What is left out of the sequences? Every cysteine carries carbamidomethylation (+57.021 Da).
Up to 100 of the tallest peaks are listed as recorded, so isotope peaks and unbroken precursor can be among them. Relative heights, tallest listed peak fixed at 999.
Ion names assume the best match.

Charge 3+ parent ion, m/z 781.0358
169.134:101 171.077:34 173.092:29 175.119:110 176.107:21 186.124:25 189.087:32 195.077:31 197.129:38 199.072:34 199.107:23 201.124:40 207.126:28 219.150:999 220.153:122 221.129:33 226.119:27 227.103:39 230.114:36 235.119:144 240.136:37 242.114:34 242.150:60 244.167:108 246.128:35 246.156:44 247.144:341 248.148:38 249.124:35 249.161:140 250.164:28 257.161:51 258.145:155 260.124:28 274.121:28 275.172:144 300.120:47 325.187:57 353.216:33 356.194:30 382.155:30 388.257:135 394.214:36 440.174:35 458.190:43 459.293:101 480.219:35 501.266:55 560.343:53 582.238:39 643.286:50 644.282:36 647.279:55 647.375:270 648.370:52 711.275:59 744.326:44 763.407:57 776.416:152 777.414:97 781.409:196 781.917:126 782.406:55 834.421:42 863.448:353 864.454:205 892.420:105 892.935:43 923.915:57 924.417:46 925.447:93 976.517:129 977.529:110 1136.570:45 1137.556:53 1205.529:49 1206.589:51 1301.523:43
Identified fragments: 171.08 = int(ST-H2O), 173.09 = int(TA), 189.09 = int(ST), 199.11 = int(TP), 201.12 = int(LS), 207.13 = int(PH-CO), 219.15 = a2+, 220.15 = a2+ isotope, 221.13 = int(FT-CO), 235.12 = int(PH), 242.11 = int(STA-H2O), 242.15 = int(LQ), 246.13 = int(CL-CO), 247.14 = b2+, 248.15 = b2+ isotope, 249.12 = int(FT), 257.16 = y2-H2O+, 258.15 = y2-NH3+, 260.12 = int(STA), 274.12 = int(CL), 275.17 = y2+, 382.16 = int(PHM[+15.9949]), 388.26 = y3+, 394.21 = b3+, 459.29 = y4+, 560.34 = y5+, 582.24 = int(PHM[+15.9949]EA), 647.38 = y6+, 711.28 = int(PHM[+15.9949]EAE), 776.42 = y7+, 777.41 = y7+ isotope, 863.45 = y8+, 864.45 = y8+ isotope, 923.92 = y16++, 924.42 = y16++ isotope, 1136.57 = y10+, 1205.53 = b10+
Likeliest peptide: FVFTPHM[+15.9949]EAECLSESTALQK, probability 0.99
Modified residues: oxidation on M7; Formula: C102H157N25O34S2; Precursor mass error: +3.8 ppm; Explained intensity: 63%; Protein: Fatty acid synthase (Fasn, P19096); Residues: 1118-1137; Precursor neutral mass: 2340.086 Da; Order taken from the database: F1-V2, P5-E10, C11-L12, Q19-K20

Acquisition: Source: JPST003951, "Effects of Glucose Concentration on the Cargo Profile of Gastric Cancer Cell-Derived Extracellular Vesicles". Species of origin: Mus musculus. Recorded for this sample: strain: GAN-KP gastric cancer cells; material: extracellular vesicles from conditioned medium. Digestion enzyme: trypsin. Spectra from Q Exactive.